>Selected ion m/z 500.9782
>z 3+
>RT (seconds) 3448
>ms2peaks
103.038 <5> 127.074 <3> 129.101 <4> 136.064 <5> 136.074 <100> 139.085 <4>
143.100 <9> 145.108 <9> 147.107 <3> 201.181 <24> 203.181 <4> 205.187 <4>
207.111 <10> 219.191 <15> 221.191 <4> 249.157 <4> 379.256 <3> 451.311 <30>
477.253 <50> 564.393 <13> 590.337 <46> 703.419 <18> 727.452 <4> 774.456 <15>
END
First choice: [iTRAQ8plex]-GDLIAYLK[iTRAQ8plex]
Match probability: 0.99
Modified residues: an iTRAQ 8-plex tag on the N-terminus and an iTRAQ 8-plex tag on K8
Chemical formula: C56[13C]14H117N15[15N]2O18
Calculated mass: 1499.9173 Da
Error: -3.0 ppm
Intensity explained: 72%
Cleavages seen: 6 of 7
Protein match: Cytochrome c-2 (Cyt-c-p, P84029)
Species: Drosophila melanogaster
Precursor neutral mass: 1499.913 Da
Order taken from the database: G1-D2
Ion assignments: 136.074 [imm. Y]; 451.311 [y1]; 477.253 [b2]; 564.393 [y2]; 590.337 [b3]; 703.419 [b4]; 727.452 [y3]; 774.456 [b5]

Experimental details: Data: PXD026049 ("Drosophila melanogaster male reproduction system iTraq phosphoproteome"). Source species: Drosophila melanogaster. Sample details: material: male reproductive system (testis, accessory gland, ejaculatory duct, ejaculatory bulb); extract: TiO2 phosphopeptide enrichment; mixed conditions: Wolbachia wMel-infected and uninfected males, 3 replicates each. The proteins underwent trypsin digestion. Which instrument and fragmentation? Q Exactive HF and HCD.